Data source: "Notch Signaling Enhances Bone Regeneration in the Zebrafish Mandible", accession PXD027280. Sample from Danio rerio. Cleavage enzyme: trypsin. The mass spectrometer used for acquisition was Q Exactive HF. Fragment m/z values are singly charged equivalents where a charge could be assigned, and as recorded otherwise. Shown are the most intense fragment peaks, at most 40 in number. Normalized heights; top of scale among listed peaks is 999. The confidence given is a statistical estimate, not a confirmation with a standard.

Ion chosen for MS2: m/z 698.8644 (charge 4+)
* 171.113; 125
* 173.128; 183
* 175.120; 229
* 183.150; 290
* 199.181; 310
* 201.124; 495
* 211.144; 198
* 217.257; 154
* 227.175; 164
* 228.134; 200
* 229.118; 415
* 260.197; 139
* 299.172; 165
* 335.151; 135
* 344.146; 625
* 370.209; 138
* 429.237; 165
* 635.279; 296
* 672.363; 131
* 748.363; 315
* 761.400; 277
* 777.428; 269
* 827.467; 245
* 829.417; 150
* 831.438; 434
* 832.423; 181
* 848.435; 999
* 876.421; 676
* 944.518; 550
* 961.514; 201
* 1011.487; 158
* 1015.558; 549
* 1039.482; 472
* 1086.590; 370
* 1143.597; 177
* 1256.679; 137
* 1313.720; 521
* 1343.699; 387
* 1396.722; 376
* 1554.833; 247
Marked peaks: y1 = 175.120, LSLD internal = 429.237, b5 = 635.279, y12^2 = 672.363, b6 = 748.363, y14^2 = 777.428, b7 = 876.421, a8 = 1011.487, b8 = 1039.482, y10 = 1143.597, y11 = 1256.679, y12 = 1343.699, prec^2 = 1396.722
Candidate: TRDDFLQYVTPLSLDANTAHVFLR
Confidence: 90%
Modifications: none
Precursor mass error: -0.3 ppm
Matched intensity: 31%
Cleavages seen: 9 of 23
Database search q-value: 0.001
Taxon: Danio rerio
Stretches of unproven order: T1-F5, V9-T10, P11-L12, D15-L23